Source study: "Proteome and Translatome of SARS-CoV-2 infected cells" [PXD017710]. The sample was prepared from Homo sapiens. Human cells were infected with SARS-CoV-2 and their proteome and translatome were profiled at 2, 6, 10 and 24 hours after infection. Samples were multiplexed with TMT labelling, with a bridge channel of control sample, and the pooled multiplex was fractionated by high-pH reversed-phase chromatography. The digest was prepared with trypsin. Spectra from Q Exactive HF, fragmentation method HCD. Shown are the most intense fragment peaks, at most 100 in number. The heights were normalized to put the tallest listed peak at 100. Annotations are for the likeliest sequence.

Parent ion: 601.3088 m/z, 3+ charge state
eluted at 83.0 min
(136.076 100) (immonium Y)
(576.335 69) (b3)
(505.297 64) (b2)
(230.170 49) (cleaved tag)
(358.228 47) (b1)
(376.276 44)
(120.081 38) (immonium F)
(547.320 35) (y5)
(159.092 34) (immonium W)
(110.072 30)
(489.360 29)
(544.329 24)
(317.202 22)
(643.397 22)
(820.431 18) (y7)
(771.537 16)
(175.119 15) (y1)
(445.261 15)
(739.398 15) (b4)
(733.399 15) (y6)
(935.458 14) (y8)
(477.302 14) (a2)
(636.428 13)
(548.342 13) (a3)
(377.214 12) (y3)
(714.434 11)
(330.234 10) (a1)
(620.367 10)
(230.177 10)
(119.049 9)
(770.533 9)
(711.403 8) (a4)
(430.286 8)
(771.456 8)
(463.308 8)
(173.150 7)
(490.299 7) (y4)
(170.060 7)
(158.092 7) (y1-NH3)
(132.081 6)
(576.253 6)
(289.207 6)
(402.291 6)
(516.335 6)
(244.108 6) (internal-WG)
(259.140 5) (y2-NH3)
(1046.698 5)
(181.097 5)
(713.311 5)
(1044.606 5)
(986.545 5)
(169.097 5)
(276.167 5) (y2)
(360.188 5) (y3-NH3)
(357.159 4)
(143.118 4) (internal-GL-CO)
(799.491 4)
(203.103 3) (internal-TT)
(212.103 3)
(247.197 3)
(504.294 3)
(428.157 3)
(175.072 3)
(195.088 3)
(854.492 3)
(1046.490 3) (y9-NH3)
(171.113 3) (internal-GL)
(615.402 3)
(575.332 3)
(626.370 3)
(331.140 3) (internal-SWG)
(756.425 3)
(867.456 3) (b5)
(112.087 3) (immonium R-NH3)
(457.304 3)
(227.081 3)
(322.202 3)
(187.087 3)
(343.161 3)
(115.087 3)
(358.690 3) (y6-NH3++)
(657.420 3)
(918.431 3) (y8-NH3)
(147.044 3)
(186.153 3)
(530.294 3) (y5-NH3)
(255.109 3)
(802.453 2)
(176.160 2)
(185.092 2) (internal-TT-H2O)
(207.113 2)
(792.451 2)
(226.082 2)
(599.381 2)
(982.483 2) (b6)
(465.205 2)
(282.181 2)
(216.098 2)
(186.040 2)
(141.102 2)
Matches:
#1 (+229.16)-QFAYQN(+0.98)SWGLTTR (firm)
Share of listed intensity explained: 58%
Bond coverage: 12 of 12
Protein's organism: Homo sapiens
Order taken from the database: none